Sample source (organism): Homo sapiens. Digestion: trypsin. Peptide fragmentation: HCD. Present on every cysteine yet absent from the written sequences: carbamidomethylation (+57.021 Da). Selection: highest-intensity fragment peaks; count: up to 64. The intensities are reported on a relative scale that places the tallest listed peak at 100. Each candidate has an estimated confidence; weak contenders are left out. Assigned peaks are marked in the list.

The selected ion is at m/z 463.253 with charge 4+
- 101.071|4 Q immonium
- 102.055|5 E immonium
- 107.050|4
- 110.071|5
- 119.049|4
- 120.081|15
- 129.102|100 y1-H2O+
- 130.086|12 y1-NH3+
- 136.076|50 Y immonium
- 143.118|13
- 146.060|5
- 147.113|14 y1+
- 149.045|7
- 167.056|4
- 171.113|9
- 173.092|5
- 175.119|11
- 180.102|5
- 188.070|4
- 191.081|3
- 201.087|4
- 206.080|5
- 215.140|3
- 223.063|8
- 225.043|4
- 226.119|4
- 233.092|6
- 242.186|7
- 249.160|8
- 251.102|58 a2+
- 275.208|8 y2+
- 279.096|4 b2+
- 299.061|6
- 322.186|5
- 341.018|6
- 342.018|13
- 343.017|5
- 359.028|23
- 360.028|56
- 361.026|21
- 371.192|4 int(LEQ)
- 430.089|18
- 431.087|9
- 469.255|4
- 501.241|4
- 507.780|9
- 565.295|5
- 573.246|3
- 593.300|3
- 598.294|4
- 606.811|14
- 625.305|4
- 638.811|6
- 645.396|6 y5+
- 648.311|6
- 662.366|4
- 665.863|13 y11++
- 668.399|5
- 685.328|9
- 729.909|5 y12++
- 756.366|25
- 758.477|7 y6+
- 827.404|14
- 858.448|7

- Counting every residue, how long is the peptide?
  The peptide has 15 residues.

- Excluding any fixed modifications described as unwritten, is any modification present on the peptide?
  No, none to report.

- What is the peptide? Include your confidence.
  DYIKAEEDKLEQIKK (99%)

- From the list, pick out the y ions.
  y1, y2, y5, y6, y11 and y12.

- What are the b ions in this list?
  b2.

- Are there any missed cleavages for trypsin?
  3, on the C-terminal side of K4, K9 and K14.